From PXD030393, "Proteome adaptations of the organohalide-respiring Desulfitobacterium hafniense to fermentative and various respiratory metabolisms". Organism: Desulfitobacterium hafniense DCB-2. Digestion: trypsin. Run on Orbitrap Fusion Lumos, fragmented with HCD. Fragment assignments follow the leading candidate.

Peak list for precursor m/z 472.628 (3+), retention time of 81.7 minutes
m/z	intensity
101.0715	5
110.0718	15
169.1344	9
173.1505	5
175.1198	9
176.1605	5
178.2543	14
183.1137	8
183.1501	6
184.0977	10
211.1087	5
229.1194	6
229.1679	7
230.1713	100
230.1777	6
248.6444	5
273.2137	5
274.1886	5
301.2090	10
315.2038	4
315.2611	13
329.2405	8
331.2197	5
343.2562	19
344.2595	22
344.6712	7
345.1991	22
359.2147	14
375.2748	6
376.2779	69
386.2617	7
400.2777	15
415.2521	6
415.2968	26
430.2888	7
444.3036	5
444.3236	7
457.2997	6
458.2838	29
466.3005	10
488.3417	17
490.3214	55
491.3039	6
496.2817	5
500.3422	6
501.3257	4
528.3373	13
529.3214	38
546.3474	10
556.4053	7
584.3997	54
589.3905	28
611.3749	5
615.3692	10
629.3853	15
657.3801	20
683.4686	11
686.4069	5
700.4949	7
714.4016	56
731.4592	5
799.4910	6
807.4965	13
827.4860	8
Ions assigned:
376.2779  y1
490.3214  y2
589.3905  y3
345.1991  b1
458.2838  b2
529.3214  b3
657.3801  b4
714.4016  b5
827.4860  b6
430.2888  a2
501.3257  a3
629.3853  a4
686.4069  a5
799.4910  a6
101.0715  Q immonium
230.1713  cleaved tag
Match: (+229.16)-DIAQGLVNK(+229.16)
Certainty: very strong, 99%
Modified residues: a TMT 6/10/11-plex tag on the N-terminus and a TMT 6/10/11-plex tag on K9 | Theoretical neutral mass: 1414.8550 Da | Matched intensity: 49% | Backbone bonds with an ion: 8 of 8 | Protein: Propeptide PepSY amd peptidase M4 (Dhaf_1316, B8G254) | Position in protein: 139-147 | Taxon: Desulfitobacterium hafniense | Measured neutral mass: 1414.862 Da